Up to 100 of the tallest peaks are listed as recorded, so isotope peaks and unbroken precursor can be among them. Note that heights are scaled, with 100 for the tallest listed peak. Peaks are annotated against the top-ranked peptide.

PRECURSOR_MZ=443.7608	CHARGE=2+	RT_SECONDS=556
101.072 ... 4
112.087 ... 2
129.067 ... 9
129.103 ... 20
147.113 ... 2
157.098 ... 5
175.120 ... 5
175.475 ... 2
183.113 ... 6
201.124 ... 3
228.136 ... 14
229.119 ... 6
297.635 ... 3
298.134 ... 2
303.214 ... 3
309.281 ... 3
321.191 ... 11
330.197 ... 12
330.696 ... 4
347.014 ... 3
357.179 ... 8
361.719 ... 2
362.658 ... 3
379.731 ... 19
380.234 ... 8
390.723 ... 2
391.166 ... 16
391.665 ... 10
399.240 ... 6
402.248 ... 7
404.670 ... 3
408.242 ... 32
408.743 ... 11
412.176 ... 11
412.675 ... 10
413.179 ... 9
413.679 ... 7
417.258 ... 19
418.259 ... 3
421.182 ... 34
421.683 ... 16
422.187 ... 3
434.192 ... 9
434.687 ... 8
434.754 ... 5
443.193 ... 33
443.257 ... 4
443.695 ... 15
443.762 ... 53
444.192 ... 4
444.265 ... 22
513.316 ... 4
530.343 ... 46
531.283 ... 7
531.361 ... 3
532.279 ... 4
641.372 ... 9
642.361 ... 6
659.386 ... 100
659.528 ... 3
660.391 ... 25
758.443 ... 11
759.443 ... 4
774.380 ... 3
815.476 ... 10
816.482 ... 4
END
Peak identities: 101.072: a2, 112.087: immonium R-NH3, 129.067: b2, 129.103: y1-H2O, 147.113: y1, 157.098: GV internal, 201.124: VE-CO internal, 228.136: b3, 229.119: VE internal, 303.214: y2, 321.191: y5-H2O(2+), 330.197: y5(2+), 330.696: y5(2+)+i, 357.179: b4, 379.731: y6(2+), 380.234: y6(2+)+i, 399.240: y7-H2O(2+), 408.242: y7(2+), 408.743: y7(2+)+i, 417.258: y3, 418.259: y3+i, 434.754: parent-H2O(2+), 443.762: parent(2+), 444.265: parent(2+)+i, 513.316: y4-NH3, 530.343: y4, 641.372: y5-H2O, 642.361: y5-NH3, 659.386: y5, 660.391: y5+i, 815.476: y7, 816.482: y7+i
Interpretation: AGVEINRK, probability 0.99
Calculated mass: 885.5032 Da; Intensity explained: 65%; Bonds covered: 7 of 7; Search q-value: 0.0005; Neutral mass: 885.507 Da; Order taken from the database: none

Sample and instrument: In terms of species, the sample is from Desulfofundulus sp. TPOSR. Sample conditions: strain: TPOSR (DSM 110707); genome: GCF_011393055.1; material: cells; treatment: lactate (20 mM) as electron donor; time: mid-exponential phase. Digestion enzyme: trypsin. MS instrument: Orbitrap Exploris 480 | fragmentation: HCD.